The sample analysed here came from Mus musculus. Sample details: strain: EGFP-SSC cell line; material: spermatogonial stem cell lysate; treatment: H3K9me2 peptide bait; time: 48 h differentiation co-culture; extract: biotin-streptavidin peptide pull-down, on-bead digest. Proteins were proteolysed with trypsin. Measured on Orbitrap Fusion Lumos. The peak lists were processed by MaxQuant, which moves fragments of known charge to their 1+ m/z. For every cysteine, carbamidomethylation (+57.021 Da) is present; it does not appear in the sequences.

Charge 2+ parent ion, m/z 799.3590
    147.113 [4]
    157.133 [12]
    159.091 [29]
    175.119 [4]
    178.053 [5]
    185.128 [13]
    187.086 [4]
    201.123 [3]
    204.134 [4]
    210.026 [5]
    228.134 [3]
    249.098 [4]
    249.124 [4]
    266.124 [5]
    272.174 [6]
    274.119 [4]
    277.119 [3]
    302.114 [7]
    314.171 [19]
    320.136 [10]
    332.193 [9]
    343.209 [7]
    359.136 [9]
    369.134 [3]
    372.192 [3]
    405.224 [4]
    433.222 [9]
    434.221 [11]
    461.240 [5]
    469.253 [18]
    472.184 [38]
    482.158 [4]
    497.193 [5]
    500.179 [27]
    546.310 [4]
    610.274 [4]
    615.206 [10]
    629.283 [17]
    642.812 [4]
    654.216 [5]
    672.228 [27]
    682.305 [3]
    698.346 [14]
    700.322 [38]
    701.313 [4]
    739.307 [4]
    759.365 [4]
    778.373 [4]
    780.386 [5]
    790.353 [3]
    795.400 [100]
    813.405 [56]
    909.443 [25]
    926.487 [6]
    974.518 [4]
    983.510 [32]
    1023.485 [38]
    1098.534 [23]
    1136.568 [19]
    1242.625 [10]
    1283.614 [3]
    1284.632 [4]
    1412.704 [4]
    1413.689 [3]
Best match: (-17.03)-QSDWDGIIACHQGK (0.99)
Precursor error: +2.7 ppm; Intensity explained: 52%; Cleavages seen: 11 of 13; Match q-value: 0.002; Taxon: Mus musculus; Residues whose order the peaks leave open: Q1-D3
Annotated peaks:
147.113  y1
157.133  internal IA-CO
159.091  immonium W
185.128  internal IA
204.134  y2
266.124  internal HQ
274.119  internal DW-CO
302.114  internal DW
332.193  y3
359.136  internal WDG
369.134  internal ACH
469.253  y4
472.184  a4
497.193  internal ACHQ
500.179  b4
615.206  b5
629.283  y5
642.812  y11++
654.216  b6-H2O
672.228  b6
700.322  y6
790.353  prec-H2O++
813.405  y7
926.487  y8
983.510  y9
1098.534  y10